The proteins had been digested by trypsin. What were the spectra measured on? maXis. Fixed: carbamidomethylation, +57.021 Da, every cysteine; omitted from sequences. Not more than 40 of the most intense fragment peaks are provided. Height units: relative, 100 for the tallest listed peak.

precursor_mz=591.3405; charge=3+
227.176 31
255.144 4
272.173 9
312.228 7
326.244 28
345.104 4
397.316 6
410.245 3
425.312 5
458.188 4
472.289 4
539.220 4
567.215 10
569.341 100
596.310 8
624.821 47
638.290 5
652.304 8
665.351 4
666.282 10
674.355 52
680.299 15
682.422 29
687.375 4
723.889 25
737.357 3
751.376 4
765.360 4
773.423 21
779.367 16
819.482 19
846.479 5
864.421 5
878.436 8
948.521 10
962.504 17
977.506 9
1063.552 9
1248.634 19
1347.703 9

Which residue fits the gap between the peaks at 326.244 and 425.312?
The gap is 99.068, which matches valine (V), residue mass 99.068.

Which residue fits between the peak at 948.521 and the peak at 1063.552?
The two peaks differ by 115.031; this matches aspartate (D), residue mass 115.027.

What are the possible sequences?
LIVVVGGADEHLPSLPR 99%

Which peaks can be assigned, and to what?
mz,ion
227.176,b2
255.144,y2-17
272.173,y2
312.228,IVV internal
326.244,b3
397.316,a4
410.245,y7(2+)
425.312,b4
472.289,y4
569.341,y5
596.310,y11(2+)
624.821,y12(2+)
665.351,y13-18(2+)
674.355,y13(2+)
682.422,y6
723.889,y14(2+)
773.423,y15(2+)
819.482,y7
948.521,y8
1063.552,y9
1248.634,y12
1347.703,y13

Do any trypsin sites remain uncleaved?
Missed sites: 0.

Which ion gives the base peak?
Peak at m/z 569.341, assigned y5: the last 5 residues (PSLPR), charge 1+.

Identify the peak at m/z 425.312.
The peak at m/z 425.312 belongs to b4, i.e. the first 4 residues (LIVV), charge 1+.